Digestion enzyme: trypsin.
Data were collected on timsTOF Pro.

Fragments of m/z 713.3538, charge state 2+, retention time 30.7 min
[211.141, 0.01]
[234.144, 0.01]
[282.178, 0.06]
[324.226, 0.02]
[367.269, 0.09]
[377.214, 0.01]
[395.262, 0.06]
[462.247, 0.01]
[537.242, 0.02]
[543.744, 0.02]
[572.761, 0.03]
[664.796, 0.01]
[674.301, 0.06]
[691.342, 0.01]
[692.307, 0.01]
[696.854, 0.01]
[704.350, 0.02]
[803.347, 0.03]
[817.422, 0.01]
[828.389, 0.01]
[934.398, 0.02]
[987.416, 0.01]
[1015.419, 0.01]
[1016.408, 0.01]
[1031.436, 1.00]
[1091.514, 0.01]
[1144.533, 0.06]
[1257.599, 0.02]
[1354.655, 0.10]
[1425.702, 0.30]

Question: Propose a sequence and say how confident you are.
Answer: APLIPMEHC(+57.02)TTR
Reliability: confident, 99%

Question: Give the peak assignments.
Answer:
y3+ 377.21
y4+ 537.24
y5+ 674.30
y6+ 803.35
y7+ 934.40
y8+ 1031.44
y9+ 1144.53
y9++ 572.76
y10+ 1257.60
y11+ 1354.66
b3+ 282.18
b4+ 395.26
a4+ 367.27
p-H2O++ 704.35
int PL 211.14
int PLI 324.23

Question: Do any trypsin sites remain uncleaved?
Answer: No, none.

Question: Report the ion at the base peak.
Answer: Ion: y8+. m/z: 1031.436. Corresponds to the last 8 residues (PMEHCTTR), charge 1+.

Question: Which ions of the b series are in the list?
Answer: b3 and b4.

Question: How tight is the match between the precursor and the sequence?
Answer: The calculated m/z equals 713.3525; accordingly, the error equals +1.8 ppm.